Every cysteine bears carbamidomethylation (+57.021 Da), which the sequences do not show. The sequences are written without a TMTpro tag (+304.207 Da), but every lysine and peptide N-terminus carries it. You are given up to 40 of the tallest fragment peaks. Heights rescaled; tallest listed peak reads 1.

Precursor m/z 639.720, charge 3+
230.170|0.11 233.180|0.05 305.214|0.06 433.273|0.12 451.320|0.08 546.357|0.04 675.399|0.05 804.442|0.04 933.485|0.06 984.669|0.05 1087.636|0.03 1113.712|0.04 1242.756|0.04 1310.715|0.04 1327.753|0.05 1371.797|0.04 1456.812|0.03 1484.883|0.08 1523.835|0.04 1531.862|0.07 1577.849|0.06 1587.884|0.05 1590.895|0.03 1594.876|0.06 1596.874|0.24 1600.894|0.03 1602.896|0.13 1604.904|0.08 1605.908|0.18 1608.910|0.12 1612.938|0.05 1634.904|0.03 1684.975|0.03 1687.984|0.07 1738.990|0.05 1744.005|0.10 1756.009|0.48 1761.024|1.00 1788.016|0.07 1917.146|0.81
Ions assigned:
451.320,y1 +K
984.669,y3 +KT
1113.712,y4 +E
1242.756,y5 +E
1371.797,y6 +E
1484.883,y7 +L
433.273,b1 +Q
546.357,b2 +L
675.399,b3 +E
804.442,b4 +E
933.485,b5 +E
1917.146,precursor
305.214,whole tag
Sequence: QLEEEKTK
Certainty: 90%
Competing matches: none close
Share of listed intensity explained: 31% | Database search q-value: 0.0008 | Protein match: Abscission/NoCut checkpoint regulator (ZFYVE19, A0A9F3QRU5) | Position in protein: 263-270 | Measured neutral mass: 1916.138 Da | Order not fixed by the main ion series: K6-T7

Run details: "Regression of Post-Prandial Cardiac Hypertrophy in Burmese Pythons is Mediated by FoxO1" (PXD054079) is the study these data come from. Taxonomy: Python bivittatus. Sample details: material: heart ventricle tissue; mixed: pooled feeding timepoints (TMT multiplex). Protein cleavage by trypsin. Spectra from Q Exactive HF-X. The peak lists were processed by MaxQuant, which moves fragments of known charge to their 1+ m/z.